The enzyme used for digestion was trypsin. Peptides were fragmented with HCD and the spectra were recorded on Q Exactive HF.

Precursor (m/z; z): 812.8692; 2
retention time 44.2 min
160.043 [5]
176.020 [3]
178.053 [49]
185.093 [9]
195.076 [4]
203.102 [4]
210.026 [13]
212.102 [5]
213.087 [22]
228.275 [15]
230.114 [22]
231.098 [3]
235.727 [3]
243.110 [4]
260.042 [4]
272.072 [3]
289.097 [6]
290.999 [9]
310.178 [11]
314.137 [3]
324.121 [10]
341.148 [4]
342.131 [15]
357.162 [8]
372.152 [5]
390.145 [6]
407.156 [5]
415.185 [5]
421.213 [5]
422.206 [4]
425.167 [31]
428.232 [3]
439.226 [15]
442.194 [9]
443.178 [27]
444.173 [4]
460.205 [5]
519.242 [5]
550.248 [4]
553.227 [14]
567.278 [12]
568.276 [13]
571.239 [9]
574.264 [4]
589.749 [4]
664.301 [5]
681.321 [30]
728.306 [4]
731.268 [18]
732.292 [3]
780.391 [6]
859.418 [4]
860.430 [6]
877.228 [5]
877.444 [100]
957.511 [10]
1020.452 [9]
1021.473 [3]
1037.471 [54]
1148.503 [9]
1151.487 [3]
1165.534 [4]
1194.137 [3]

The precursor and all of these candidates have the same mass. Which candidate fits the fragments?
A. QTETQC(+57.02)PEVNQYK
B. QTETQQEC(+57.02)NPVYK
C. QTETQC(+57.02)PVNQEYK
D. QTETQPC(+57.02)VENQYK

QTETQC(+57.02)PVNQEYK, option C. Count of matched b and y ions: 9 for A, 6 for B, 11 for C and 8 for D.

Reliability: 99%
Marked peaks: 203.102 internal TE-CO | 212.102 b2-H2O | 213.087 b2-NH3 | 230.114 b2 | 231.098 internal TE | 243.110 internal NQ | 289.097 internal QC(+57.02) | 310.178 y2 | 341.148 b3-H2O | 342.131 b3-NH3 | 357.162 internal C(+57.02)PV | 372.152 internal NQE | 390.145 internal TQC(+57.02) | 421.213 y3-H2O | 439.226 y3 | 442.194 b4-H2O | 443.178 b4-NH3 | 460.205 b4 | 519.242 y8++ | 550.248 y4-NH3 | 567.278 y4 | 568.276 internal PVNQE | 571.239 b5-NH3 | 574.264 y9-H2O++ | 664.301 y5-NH3 | 681.321 y5 | 731.268 b6-NH3 | 780.391 y6 | 877.444 y7 | 1020.452 y8-NH3 | 1037.471 y8 | 1148.503 y9-NH3 | 1165.534 y9